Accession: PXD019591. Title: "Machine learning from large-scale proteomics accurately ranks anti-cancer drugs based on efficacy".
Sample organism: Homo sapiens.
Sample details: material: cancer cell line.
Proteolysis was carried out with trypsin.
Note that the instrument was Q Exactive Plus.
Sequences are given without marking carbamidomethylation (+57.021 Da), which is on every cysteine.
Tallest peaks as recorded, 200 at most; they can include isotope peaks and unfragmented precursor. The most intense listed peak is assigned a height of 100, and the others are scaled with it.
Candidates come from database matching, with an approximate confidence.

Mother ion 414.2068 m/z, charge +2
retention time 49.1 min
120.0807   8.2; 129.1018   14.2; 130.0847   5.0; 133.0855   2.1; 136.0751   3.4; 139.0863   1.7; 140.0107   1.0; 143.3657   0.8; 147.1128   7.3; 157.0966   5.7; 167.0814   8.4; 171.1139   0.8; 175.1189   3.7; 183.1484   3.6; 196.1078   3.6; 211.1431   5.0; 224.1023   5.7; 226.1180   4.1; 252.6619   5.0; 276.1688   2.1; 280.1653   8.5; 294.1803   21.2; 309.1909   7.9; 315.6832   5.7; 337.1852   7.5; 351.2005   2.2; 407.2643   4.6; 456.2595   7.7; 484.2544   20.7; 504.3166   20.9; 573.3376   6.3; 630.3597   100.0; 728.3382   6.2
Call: VGS[+79.9663]PLFK
Confidence in the match: very strong, 99%
Elemental formula: C36H59N8O12P
Theoretical neutral mass: 826.3990 Da
Precursor error: +0.0 ppm
Explained intensity: 73%
Bond coverage: 6 of 6
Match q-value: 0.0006
Species: Homo sapiens
Specificity: one end was not made by the enzyme
Stretches of unproven order: none
Peak labels:
- y1, 147.1128
- y2, 294.1803
- y3, 407.2643
- y4, 504.3166
- y4 2+, 252.6619
- y6, 728.3382
- b2, 157.0966
- y1-NH3, 130.0847
- y2-H2O, 276.1688
- y5-H3PO4, 573.3376
- y6-H3PO4, 630.3597
- y6-H3PO4 2+, 315.6832
- b2-H2O, 139.0863
- b3-H3PO4, 226.1180
- a2, 129.1018
- int(PL-CO), 183.1484
- int(PL), 211.1431
- Imm-F, 120.0807